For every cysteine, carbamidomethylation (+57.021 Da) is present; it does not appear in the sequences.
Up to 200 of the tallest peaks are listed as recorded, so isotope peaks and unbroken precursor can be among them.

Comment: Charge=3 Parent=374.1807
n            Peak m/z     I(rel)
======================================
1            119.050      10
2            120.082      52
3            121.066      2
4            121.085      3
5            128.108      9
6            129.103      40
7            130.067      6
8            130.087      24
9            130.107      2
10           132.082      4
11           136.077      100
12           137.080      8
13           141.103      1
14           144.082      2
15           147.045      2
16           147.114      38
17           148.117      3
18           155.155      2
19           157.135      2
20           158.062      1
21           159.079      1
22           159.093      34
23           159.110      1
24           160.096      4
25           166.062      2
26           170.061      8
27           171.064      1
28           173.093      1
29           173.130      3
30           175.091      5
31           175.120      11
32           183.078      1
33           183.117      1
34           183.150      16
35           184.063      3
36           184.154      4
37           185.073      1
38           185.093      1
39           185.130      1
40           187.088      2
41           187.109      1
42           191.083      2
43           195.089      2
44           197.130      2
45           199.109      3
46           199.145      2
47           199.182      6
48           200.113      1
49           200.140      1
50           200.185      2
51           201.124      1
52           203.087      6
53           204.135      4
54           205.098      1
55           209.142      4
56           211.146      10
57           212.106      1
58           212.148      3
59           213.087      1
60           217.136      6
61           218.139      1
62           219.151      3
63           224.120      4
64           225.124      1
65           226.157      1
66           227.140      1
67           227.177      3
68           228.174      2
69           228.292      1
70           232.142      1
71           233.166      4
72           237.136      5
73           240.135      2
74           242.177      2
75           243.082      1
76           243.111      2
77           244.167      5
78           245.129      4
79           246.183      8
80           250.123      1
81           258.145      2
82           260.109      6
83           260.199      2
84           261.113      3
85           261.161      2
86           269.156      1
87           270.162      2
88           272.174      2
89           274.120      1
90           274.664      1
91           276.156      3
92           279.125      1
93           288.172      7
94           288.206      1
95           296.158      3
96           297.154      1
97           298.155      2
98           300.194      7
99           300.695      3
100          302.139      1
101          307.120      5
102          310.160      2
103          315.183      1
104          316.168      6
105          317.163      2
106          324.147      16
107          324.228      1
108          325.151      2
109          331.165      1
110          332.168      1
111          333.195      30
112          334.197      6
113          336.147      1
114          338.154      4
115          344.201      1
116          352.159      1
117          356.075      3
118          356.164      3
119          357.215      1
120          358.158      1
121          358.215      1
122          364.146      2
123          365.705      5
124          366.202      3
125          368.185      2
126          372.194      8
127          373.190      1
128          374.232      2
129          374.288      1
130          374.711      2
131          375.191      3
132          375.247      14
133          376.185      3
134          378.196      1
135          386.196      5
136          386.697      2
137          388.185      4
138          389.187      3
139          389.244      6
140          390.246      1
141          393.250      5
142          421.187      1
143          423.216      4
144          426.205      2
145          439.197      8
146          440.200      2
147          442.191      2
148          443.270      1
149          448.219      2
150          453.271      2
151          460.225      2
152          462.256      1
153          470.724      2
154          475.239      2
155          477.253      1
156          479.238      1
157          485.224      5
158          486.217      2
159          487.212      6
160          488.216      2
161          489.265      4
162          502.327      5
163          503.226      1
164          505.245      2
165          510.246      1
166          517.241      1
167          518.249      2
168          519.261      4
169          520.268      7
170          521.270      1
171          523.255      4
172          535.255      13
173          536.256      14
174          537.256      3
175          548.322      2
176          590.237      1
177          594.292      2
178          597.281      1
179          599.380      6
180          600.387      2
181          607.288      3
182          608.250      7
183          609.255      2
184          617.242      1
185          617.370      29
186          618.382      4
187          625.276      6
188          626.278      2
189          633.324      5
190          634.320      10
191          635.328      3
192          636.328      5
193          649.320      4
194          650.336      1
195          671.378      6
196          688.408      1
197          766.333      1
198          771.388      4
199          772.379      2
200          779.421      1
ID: YWHVSDWK, 99%
Modified residues: none
Formula: C55H69N13O13
Error: +5.8 ppm
Intensity explained: 38%
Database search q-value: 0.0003
Protein: Uncharacterized protein (e96h0303, Q402D2)
Order taken from the database: none
Peaks accounted for: 129.103 is y(1)-H2O | 130.087 is y(1)-NH3 | 130.107 is y(1)-H2O+i | 136.077 is Imm-Y | 137.080 is Imm-Y+i | 147.114 is y(1) | 148.117 is y(1)+i | 159.093 is Imm-W | 160.096 is Imm-W+i | 302.139 is internal VSD | 315.183 is y(2)-H2O | 316.168 is y(2)-NH3 | 333.195 is y(2) | 334.197 is y(2)+i | 386.196 is y(6)^2 | 386.697 is y(6)^2+i | 423.216 is internal WHV | 439.197 is internal HVSD | 440.200 is internal HVSD+i | 448.219 is y(3) | 470.724 is y(7)-NH3^2 | 479.238 is y(7)^2 | 487.212 is b(3) | 488.216 is internal VSDW | 510.246 is internal WHVS | 517.241 is y(4)-H2O | 535.255 is y(4) | 634.320 is y(5) | 635.328 is y(5)+i | 771.388 is y(6)

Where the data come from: Origin (species): Bombyx mori. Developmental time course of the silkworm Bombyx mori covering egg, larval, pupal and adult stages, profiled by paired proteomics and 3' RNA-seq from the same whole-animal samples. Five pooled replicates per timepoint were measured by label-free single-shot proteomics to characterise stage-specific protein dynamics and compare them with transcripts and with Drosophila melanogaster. The sample: material: whole animal; time: egg, freshly laid (white); stage: egg. Peptides were generated by digestion with trypsin. The fragmentation method was HCD, and the measurements were made on Orbitrap Exploris 480.